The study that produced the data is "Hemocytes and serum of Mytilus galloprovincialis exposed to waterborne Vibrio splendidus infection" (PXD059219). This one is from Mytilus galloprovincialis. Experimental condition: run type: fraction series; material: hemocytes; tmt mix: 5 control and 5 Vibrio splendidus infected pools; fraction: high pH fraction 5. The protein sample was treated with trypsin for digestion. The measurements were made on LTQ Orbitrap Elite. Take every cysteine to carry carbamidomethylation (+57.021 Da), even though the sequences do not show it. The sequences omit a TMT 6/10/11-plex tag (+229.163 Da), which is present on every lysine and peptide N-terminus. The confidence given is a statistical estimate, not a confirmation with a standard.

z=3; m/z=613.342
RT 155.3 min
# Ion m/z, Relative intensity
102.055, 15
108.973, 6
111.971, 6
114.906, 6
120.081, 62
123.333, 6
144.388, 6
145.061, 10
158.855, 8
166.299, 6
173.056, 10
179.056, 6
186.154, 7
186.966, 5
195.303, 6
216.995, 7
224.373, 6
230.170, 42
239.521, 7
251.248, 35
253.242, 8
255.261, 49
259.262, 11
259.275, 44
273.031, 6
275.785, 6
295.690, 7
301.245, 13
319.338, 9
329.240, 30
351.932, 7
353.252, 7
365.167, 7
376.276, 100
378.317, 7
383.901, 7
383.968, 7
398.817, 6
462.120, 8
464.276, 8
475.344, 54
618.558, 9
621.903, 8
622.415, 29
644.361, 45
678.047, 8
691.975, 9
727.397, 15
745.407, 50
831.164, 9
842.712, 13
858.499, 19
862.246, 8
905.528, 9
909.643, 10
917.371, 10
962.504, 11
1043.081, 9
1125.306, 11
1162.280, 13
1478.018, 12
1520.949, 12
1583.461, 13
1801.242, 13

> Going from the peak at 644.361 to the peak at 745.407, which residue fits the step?
The residue matching the gap of 101.046 is threonine (T), residue mass 101.048.

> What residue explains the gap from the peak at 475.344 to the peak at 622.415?
The spacing comes out at 147.071. That corresponds to phenylalanine (F), residue mass 147.068.

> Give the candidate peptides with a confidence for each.
VWETLGDGEFVK (confident)

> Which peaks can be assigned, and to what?
102.055 (imm. E), 120.081 (imm. F), 145.061 (int(GD-CO)), 173.056 (int(GD)), 230.170 (intact tag), 301.245 (a1), 329.240 (b1), 376.276 (y1), 475.344 (y2), 622.415 (y3), 644.361 (b3), 727.397 (b4-H2O), 745.407 (b4), 858.499 (b5), 962.504 (y7-H2O)

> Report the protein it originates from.
phosphoenolpyruvate carboxykinase (GTP) (MGAL_10B018446, A0A8B6CG53), residues 202 to 213.

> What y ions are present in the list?
y1, y2 and y3.